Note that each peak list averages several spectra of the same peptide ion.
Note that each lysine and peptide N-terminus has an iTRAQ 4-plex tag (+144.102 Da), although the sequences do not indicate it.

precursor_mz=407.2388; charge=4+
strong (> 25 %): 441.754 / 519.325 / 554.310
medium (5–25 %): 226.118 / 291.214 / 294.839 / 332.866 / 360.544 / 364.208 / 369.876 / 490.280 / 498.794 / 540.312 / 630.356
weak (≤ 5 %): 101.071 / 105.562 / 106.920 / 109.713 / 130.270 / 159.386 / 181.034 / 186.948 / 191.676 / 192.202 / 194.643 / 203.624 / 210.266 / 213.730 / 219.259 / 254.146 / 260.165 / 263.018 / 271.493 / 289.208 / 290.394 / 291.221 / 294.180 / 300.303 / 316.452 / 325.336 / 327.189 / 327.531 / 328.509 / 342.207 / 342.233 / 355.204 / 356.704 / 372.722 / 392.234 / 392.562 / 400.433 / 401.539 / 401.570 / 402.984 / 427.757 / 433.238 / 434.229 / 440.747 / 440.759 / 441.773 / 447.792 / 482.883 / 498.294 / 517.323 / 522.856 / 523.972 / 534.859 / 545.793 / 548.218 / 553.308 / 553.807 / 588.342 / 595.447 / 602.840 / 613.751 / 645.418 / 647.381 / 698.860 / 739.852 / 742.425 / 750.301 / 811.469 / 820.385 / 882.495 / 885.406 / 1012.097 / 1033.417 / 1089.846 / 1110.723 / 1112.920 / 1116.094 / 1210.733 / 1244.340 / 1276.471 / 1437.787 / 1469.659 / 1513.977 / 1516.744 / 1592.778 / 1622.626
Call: KHEQAPQIDK
Confidence in the match: 98%
Modified residues: only the fixed ones
Formula: C63[13C]9H120N19[15N]3O20
Matched intensity: 64%
Backbone bonds with an ion: 7 of 9
Residues the ladder does not order: K1-E3
Marked peaks: 101.071 = Q immonium, 203.624 = y2^2, 226.118 = internal PQ, 260.165 = y3^2, 291.214 = y1, 294.839 = b5^3, 327.189 = b6^3, 342.207 = b3^2, 364.208 = y5-NH3^2, 369.876 = b7^3, 372.722 = y5^2, 402.984 = precursor-NH3^4, 433.238 = b5-NH3^2, 441.754 = b5^2, 490.280 = b6^2, 519.325 = y3, 545.793 = b7-NH3^2, 554.310 = b7^2, 630.356 = y4-NH3, 647.381 = y4, 811.469 = b4, 882.495 = b5

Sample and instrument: The sample comes from Plasmodium falciparum. Precursor fragmentation: HCD.